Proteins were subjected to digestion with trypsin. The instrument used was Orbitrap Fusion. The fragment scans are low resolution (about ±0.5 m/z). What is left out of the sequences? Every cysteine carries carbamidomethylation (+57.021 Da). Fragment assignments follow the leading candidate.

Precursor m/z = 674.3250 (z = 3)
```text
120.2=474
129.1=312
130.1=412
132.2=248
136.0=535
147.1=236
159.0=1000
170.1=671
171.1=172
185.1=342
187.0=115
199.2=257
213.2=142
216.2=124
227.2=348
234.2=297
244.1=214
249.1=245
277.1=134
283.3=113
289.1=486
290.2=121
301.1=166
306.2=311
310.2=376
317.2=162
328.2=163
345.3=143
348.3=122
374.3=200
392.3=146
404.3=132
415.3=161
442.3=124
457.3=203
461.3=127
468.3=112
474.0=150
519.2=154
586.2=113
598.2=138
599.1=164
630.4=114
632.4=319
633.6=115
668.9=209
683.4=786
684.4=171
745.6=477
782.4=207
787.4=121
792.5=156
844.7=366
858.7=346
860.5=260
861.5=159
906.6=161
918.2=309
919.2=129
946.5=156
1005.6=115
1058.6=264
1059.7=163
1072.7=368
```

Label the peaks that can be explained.
147.1 y1+, 310.2 y2+, 457.3 y3+, 586.2 y4+, 683.4 y5+, 782.4 y6+, 1058.6 y8+, 787.4 y12++, 844.7 y13++, 918.2 y14++, 129.1 y1-H2O+, 306.2 a2+, 120.2 Imm-F, 136.0 Imm-Y, 159.0 Imm-W, 684.4 y5+ isotope, 1059.7 y8+ isotope

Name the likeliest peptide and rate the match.
WFNTNYHYIVPEFYK
Confidence in the match: 0.99